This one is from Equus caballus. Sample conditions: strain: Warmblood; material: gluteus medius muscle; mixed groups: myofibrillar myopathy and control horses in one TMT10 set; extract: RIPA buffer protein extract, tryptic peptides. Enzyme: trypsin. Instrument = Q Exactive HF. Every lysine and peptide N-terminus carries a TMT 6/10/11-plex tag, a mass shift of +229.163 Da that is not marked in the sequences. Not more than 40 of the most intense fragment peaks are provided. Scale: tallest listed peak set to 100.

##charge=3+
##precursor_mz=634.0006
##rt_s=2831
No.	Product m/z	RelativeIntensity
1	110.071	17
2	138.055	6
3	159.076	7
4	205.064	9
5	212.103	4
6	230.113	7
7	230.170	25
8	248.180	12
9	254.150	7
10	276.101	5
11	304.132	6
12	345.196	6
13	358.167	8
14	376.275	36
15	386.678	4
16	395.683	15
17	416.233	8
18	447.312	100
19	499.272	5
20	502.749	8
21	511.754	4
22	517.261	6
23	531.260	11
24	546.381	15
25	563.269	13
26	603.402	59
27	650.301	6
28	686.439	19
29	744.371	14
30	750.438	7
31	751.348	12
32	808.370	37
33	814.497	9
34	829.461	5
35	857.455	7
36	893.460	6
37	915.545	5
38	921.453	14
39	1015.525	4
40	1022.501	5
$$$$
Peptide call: DAM(ox)STGLTGAM(ox)GVAK
Match probability: 99%
Other contenders: nothing close
Formula: C73[13C]8H140N18[15N]2O27S2
Precursor error: -2.5 ppm
Bond coverage: 13 of 14
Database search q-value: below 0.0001
Protein: Perilipin-4 (PLIN4, A0A3Q2LFC7)
Protein's organism: Equus caballus
Ion assignments:
- y1 +K, 376.275
- y2 +A, 447.312
- y3 +V, 546.381
- y4 +G, 603.402
- y5 +M(ox), 750.438
- b1 +D, 345.196
- b2 +A, 416.233
- b3 +M(ox), 563.269
- b4 +S, 650.301
- b5 +T, 751.348
- b6 +G, 808.370
- b7 +L, 921.453
- b8 +T, 1022.501
- y5-CH4SO, 686.439
- y7-CH4SO, 814.497
- y8-CH4SO, 915.545
- b3-CH4SO, 499.272
- b6-CH4SO, 744.371
- b7-CH4SO, 857.455
- b9-CH4SO, 1015.525
- a7, 893.460
- internal TG, 159.076
- internal M(ox)G, 205.064
- internal TGA-H2O, 212.103
- internal TGA, 230.113
- internal GAM(ox), 276.101
- internal M(ox)GV, 304.132
- whole tag, 230.170